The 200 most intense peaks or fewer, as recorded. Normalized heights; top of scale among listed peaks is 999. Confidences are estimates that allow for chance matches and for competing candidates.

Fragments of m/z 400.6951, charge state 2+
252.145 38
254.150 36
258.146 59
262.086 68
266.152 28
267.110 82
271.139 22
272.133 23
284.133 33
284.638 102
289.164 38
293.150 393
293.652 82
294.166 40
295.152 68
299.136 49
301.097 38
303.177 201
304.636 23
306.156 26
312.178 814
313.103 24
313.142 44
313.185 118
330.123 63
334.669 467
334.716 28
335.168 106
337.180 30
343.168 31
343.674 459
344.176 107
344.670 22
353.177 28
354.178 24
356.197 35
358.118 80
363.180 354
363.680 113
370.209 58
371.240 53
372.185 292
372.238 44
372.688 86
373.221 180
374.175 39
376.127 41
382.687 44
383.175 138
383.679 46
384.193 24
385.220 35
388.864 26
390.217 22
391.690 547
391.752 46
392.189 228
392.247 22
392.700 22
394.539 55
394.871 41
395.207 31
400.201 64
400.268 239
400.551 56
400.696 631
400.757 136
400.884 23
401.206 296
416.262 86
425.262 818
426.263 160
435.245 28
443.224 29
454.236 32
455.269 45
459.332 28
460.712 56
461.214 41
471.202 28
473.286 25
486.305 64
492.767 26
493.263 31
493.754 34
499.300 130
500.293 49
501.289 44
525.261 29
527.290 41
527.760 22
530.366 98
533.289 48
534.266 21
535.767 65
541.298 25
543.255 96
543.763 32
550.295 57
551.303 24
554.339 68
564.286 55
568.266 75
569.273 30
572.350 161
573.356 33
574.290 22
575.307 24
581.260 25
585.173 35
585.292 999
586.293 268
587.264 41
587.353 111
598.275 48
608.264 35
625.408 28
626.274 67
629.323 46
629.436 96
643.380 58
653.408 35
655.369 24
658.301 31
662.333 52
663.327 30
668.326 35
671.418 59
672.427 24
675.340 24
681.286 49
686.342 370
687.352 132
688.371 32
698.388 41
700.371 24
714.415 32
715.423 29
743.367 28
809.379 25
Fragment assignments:
* 312.178 = y2
* 425.262 = y3
* 585.292 = y4
* 293.150 = y4(2+)
* 686.342 = y5
* 343.674 = y5(2+)
* 743.367 = y6
* 372.185 = y6(2+)
* 376.127 = b4
* 626.274 = b6
* 294.166 = y2-H2O
* 295.152 = y2-NH3
* 568.266 = y4-NH3
* 284.638 = y4-NH3(2+)
* 668.326 = y5-H2O
* 334.669 = y5-H2O(2+)
* 363.180 = y6-H2O(2+)
* 358.118 = b4-H2O
* 471.202 = b5-H2O
* 608.264 = b6-H2O
* 304.636 = b6-H2O(2+)
* 598.275 = a6
* 391.690 = precursor-H2O(2+)
* 400.696 = precursor(2+)
* 262.086 = int. TC[Carbamidomethyl]
* 293.652 = y4(2+) iso1
* 335.168 = y5-H2O(2+) iso1
* 344.176 = y5(2+) iso1
* 363.680 = y6-H2O(2+) iso1
* 372.688 = y6(2+) iso1
* 392.189 = precursor-H2O(2+) iso1
* 426.263 = y3 iso1
* 569.273 = y4-NH3 iso1
* 586.293 = y4 iso1
Peptide call: GGTC[Carbamidomethyl]LHR (99%)
Modified residues: carbamidomethylation on C4 | Chemical formula: C31H53N13O10S | Precursor mass error: -0.3 ppm | Cleavages seen: 6 of 6 | Observed mass: 799.376 Da | Residues whose order the peaks leave open: none

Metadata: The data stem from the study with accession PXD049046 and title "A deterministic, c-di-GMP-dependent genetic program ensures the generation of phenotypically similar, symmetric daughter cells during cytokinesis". Sampled organism(s): Myxococcus xanthus. Cells with biotin 100 µM and cephalexin 35 µg/ml for 4 h; RIPA lysis, streptavidin bead enrichment, on-bead trypsin digest, C18 desalting; nanoLC C18 40 min gradient, Orbitrap Exploris 480, data-dependent acquisition. Sample details: material: cells; treatment: biotin 100 µM and cephalexin 35 µg/ml; time: 4 h; medium: 1% CTT liquid medium; extract: streptavidin enrichment of biotinylated proteins, on-bead tryptic digest. Proteins were digested with trypsin. Fragmentation was carried out by HCD, with Orbitrap Exploris 480 as the instrument.